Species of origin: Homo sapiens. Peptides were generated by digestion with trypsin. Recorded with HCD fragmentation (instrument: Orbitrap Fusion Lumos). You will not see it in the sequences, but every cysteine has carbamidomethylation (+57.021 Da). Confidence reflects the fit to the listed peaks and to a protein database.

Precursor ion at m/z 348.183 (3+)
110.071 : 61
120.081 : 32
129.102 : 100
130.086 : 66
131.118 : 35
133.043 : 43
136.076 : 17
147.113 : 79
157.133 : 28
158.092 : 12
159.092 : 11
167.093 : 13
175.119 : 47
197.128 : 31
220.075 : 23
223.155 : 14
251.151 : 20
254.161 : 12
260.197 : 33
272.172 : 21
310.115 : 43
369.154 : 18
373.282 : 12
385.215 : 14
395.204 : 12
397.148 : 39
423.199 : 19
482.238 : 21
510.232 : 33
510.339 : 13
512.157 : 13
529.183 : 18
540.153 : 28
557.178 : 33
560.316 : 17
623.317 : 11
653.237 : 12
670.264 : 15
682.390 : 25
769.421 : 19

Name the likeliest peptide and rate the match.
LCSGDHILK
Match confidence: 0.99
Alternatives: none

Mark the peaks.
[(147.113, "y1"), (260.197, "y2"), (373.282, "y3"), (510.339, "y4"), (682.390, "y6"), (769.421, "y7"), (385.215, "y7(2+)"), (670.264, "b6"), (129.102, "y1-H2O"), (130.086, "y1-NH3"), (310.115, "GDH internal"), (397.148, "SGDH internal"), (423.199, "GDHI internal"), (110.071, "imm(H)"), (133.043, "imm(C(cam))")]

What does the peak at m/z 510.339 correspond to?
At m/z 510.339: y4, corresponding to the last 4 residues (HILK), charge 1+.

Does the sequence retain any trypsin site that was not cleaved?
None were missed.

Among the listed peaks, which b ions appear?
b6.